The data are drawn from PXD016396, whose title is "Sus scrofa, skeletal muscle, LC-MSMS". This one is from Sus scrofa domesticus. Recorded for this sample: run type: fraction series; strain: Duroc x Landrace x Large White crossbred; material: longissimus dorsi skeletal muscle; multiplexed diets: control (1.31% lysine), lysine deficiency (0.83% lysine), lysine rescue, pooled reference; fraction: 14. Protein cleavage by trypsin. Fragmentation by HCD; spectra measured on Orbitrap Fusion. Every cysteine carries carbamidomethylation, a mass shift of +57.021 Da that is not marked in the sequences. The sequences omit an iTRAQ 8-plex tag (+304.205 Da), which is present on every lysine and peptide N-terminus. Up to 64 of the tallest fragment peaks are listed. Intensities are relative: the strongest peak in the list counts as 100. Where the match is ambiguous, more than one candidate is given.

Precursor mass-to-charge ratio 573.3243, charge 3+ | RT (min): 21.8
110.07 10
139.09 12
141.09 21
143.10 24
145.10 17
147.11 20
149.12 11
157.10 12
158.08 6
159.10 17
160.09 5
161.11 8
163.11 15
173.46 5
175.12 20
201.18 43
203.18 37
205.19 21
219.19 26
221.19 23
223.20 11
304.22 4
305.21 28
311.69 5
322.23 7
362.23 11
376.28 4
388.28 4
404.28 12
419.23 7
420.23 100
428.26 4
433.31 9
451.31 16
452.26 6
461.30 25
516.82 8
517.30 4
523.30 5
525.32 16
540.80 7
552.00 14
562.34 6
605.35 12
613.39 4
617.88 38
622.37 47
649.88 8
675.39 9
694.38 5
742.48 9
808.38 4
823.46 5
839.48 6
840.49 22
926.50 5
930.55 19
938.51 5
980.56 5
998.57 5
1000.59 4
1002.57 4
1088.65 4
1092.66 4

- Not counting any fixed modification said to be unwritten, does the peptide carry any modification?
  Yes - oxidation on M3.

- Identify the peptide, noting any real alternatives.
  - DPM[+15.9949]KPPGPVR	probable

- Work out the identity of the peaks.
  m/z 175.12: y1 +R
m/z 428.26: y4 +GPV
m/z 525.32: y5 +P
m/z 622.37: y6 +P
m/z 311.69: y6 2+
m/z 649.88: y9 2+ +PM[+15.9949]K
m/z 420.23: b1 +D
m/z 517.30: b2 +P
m/z 605.35: y6-NH3
m/z 617.88: y9-CH4SO 2+
m/z 552.00: precursor-CH4SO 3+

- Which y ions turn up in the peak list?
  y1, y4, y5, y6 and y9.